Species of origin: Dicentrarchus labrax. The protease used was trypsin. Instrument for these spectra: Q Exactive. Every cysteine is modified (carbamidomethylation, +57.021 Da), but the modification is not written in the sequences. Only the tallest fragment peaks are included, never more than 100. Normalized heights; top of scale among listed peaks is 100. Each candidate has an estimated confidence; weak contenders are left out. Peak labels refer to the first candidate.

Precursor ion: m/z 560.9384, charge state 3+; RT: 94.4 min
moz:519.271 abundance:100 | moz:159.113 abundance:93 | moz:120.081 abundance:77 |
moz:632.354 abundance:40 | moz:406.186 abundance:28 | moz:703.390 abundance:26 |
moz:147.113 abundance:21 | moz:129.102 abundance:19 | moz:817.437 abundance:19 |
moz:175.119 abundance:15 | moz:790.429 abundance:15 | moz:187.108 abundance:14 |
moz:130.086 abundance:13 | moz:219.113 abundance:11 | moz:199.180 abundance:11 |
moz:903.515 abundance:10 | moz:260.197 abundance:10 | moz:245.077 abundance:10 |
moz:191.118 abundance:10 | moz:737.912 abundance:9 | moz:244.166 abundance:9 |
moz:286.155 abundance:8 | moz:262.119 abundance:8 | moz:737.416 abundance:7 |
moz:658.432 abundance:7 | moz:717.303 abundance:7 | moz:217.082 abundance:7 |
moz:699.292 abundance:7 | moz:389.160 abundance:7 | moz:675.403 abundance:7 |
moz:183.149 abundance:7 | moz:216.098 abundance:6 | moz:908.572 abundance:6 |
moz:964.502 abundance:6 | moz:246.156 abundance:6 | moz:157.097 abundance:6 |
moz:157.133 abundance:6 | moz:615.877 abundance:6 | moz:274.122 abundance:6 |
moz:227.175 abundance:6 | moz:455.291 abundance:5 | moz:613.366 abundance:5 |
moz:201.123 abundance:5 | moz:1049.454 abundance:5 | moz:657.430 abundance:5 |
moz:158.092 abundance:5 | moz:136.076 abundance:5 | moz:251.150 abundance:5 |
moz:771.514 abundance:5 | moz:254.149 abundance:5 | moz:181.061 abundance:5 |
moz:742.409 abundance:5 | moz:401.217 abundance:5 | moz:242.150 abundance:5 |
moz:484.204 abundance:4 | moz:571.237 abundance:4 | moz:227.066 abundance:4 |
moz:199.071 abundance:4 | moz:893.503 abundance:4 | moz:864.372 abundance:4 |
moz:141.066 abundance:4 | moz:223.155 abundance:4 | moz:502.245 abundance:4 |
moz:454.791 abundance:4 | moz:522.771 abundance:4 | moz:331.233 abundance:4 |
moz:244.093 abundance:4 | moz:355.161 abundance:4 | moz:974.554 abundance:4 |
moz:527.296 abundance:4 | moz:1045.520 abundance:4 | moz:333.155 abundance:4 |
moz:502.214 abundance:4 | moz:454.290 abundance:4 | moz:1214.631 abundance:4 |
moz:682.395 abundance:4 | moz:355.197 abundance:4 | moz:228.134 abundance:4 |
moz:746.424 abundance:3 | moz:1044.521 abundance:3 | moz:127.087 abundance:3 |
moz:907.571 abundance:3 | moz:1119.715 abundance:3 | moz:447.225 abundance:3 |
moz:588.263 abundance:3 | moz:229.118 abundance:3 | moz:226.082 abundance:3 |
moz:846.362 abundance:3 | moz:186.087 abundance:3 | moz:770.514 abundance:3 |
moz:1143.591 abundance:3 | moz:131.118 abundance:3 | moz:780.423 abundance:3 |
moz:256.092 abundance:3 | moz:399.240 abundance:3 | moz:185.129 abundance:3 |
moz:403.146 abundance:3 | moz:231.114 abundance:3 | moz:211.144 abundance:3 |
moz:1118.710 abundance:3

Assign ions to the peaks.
{"120.081": "imm. F", "129.102": "a2", "157.097": "b2", "157.133": "AI-28 internal", "158.092": "y1-17", "175.119": "y1", "185.129": "AI internal", "186.087": "NA internal", "199.071": "TD-18 internal", "199.180": "IL-28 internal", "216.098": "SQ internal", "217.082": "TD internal", "227.066": "DE-18 internal", "227.175": "IL internal", "245.077": "DE internal", "246.156": "y2", "262.119": "FN internal", "274.122": "LC internal", "333.155": "FNA internal", "355.161": "b4-18", "389.160": "y3-17", "403.146": "GTDE internal", "406.186": "y3", "484.204": "b5-18", "502.214": "b5", "502.245": "y4-17", "519.271": "y4", "571.237": "b6-18", "632.354": "y5", "699.292": "b7-18", "703.390": "y6", "717.303": "b7", "817.437": "y7", "846.362": "b8-18", "864.372": "b8", "964.502": "y8", "1049.454": "b10"}

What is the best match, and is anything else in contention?
1. VGTDESQFNAILCAR [near certain]

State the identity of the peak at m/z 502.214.
The ion b5 gives the peak at m/z 502.214; it corresponds to the first 5 residues (VGTDE), charge 1+.

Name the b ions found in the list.
b2, b5, b7, b8 and b10.

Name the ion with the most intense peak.
Peak at m/z 519.271, assigned y4: the last 4 residues (LCAR), charge 1+.

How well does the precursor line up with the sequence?
The theoretical m/z is 560.9385, which gives an error of -0.2 ppm.